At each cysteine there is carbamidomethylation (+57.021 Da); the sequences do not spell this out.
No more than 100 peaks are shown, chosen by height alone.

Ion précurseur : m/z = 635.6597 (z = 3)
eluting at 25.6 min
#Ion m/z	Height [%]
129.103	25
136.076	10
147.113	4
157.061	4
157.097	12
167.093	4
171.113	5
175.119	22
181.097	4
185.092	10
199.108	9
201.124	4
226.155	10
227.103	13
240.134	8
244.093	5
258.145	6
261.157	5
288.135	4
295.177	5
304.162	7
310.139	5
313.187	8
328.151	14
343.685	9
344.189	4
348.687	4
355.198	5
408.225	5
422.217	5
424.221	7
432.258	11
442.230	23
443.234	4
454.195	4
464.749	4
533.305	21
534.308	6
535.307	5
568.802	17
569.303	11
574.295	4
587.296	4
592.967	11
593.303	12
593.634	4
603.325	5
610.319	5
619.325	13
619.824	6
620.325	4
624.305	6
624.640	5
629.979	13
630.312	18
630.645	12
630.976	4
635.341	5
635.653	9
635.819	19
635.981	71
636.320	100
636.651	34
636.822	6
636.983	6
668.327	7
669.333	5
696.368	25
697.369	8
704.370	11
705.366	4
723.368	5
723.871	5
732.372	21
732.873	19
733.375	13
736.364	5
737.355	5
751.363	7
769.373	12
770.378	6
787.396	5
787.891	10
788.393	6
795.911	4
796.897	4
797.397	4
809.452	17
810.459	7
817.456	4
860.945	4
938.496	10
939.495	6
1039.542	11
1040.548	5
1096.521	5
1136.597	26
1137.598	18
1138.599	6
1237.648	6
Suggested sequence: SPKEPETPTELYTKER
Match probability: 0.99
Error: +2.4 ppm
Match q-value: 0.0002
Protein: Filensin (BFSP1, Q12934)
Residues: 454-469
Organism: Homo sapiens
Residues whose order the peaks leave open: S1-P2, P5-E6
Peak identities:
175.12	y1 +R
304.16	y2 +E
432.26	y3 +K
533.31	y4 +T
696.37	y5 +Y
348.69	y5++
809.45	y6 +L
938.50	y7 +E
1039.54	y8 +T
1136.60	y9 +P
568.80	y9++
1237.65	y10 +T
619.33	y10++
732.37	y12++ +PE
796.90	y13++ +E
860.95	y14++ +K
574.30	y14+++
185.09	b2 +SP
313.19	b3 +K
157.10	b3++
442.23	b4 +E
668.33	b6 +PE
769.37	b7 +T
1096.52	b10 +PTE
737.36	b13++ +LYT
610.32	y10-H2O++
723.37	y12-H2O++
787.89	y13-H2O++
295.18	b3-H2O
424.22	b4-H2O
751.36	b7-H2O
629.98	precursor-NH3+++
171.11	int. TP-CO
181.10	int. TP-H2O
199.11	int. TP
226.16	int. PK
227.10	int. EP
240.13	int. KE-H2O
258.15	int. KE
310.14	int. PET-H2O
328.15	int. PET
355.20	int. PKE
136.08	Y immonium
443.23	b4 iso1
534.31	y4 iso1
569.30	y9++ iso1
619.82	y10++ iso1
620.33	y10++ iso2
630.31	precursor-NH3+++ iso1
630.65	precursor-NH3+++ iso2
630.98	precursor-NH3+++ iso3
669.33	b6 iso1
697.37	y5 iso1
723.87	y12-H2O++ iso1
732.87	y12++ iso1
733.38	y12++ iso2
770.38	b7 iso1
788.39	y13-H2O++ iso1
797.40	y13++ iso1
810.46	y6 iso1
939.50	y7 iso1
1040.55	y8 iso1
1137.60	y9 iso1
1138.60	y9 iso2

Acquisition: The sample under study is from Homo sapiens. Sample details: material: lens fiber cells; extract: urea-insoluble fraction. Enzymatic digestion was performed using trypsin. The fragmentation method was HCD, and the measurements were made on Q Exactive.